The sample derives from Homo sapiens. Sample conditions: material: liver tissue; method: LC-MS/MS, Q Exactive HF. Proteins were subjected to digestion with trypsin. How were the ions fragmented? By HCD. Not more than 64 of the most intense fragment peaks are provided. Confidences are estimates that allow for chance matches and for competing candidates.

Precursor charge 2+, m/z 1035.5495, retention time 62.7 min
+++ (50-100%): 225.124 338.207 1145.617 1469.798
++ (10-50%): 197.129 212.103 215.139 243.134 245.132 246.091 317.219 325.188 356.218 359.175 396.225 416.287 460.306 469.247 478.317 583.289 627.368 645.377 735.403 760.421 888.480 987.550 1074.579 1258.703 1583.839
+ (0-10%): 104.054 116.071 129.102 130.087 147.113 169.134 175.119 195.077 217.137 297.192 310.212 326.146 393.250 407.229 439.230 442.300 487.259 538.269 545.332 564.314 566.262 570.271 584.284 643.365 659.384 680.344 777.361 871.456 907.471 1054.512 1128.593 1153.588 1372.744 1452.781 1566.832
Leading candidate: (ac)-TVLMNPNIASVQTNEVGLK
Estimated confidence: very strong
Lower-ranked matches: none close
Intensity explained: 79%
Protein: Carbamoyl-phosphate synthase [ammonia], mitochondrial (CPS1, P31327)
Position in protein: 459-477
Measured neutral mass: 2069.084 Da
Residues the ladder does not order: T1-V2, T13-N14, G17-L18
Assignments: 225.124 b(2)-18 | 338.207 b(3)-18 | 1469.798 y(14) | 1145.617 y(11) | 1074.579 y(10) | 243.134 b(2) | 212.103 internal-NP | 359.175 internal-LMN | 356.218 b(3) | 888.480 y(8) | 317.219 y(3) | 325.188 internal-PNI | 215.139 a(2) | 1583.839 y(15) | 760.421 y(7) | 987.550 y(9) | 1258.703 y(12) | 469.247 b(4)-18 | 416.287 y(4) | 735.403 y(14)(2+) | 245.132 internal-LM | 396.225 internal-PNIA | 583.289 b(5)-18 | 246.091 internal-MN | 147.113 y(1) | 217.137 internal-LM-28 | 1452.781 y(14)-17 | 1372.744 y(13) | 871.456 y(8)-17 | 907.471 b(8)-18 | 116.071 a(1) | 439.230 internal-NPNI | 104.054 Imm-M | 129.102 y(1)-18 | 680.344 b(6)-18 | 545.332 y(5) | 487.259 b(4) | 326.146 internal-NPN | 1128.593 y(11)-17 | 130.087 y(1)-17